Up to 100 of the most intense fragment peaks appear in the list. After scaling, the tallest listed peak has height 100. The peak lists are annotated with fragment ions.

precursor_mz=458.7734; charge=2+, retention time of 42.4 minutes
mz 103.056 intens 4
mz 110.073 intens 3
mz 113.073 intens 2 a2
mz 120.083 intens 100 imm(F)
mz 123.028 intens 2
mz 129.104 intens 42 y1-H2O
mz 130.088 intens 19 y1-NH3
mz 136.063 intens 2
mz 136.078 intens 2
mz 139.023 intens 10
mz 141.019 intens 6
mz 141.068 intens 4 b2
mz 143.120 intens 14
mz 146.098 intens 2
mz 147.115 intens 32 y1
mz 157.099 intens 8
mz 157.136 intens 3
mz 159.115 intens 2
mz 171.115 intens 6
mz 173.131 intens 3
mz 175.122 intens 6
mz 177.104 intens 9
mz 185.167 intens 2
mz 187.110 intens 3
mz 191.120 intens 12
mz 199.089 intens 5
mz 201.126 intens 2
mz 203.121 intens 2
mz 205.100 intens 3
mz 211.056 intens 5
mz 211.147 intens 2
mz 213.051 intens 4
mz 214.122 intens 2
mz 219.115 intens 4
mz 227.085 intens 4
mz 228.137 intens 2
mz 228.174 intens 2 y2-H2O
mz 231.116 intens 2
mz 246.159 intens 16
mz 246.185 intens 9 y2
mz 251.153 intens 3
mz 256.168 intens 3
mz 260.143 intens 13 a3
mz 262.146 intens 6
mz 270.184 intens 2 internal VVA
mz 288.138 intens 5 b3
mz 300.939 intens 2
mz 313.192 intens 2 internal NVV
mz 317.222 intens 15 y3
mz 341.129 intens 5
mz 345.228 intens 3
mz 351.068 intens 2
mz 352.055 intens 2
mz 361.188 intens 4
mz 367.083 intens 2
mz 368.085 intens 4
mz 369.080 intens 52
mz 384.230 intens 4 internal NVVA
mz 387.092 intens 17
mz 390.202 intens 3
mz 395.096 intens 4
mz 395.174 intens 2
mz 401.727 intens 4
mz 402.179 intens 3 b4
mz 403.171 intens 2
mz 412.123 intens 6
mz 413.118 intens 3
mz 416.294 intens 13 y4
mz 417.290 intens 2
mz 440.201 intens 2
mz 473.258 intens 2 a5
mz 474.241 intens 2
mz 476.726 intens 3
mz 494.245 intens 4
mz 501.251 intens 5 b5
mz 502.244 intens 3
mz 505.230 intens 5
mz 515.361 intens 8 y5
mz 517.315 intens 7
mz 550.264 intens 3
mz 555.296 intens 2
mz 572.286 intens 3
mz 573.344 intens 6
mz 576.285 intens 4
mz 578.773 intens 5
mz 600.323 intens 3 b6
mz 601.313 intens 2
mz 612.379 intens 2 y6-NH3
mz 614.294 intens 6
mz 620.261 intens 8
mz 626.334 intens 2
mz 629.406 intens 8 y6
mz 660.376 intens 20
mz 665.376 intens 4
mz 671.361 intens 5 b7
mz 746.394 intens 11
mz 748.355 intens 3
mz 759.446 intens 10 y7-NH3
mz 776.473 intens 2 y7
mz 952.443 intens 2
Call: GT(-18.01)FNVVAVK - 0.90
PTMs: dehydration on T2; Elemental formula: C43H69N11O11; Cleavages seen: 7 of 8; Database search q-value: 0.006; Measured neutral mass: 915.532 Da

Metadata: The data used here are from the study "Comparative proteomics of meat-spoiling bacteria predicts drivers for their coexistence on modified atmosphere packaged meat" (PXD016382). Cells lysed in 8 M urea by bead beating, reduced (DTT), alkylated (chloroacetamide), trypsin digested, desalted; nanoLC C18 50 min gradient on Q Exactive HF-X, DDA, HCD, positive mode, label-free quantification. Experimental condition: material: bacterial cells; medium: meat simulation medium; time: exponential growth phase. Proteolysis: trypsin. Instrument used: Q Exactive HF-X. Fragmentation used: HCD.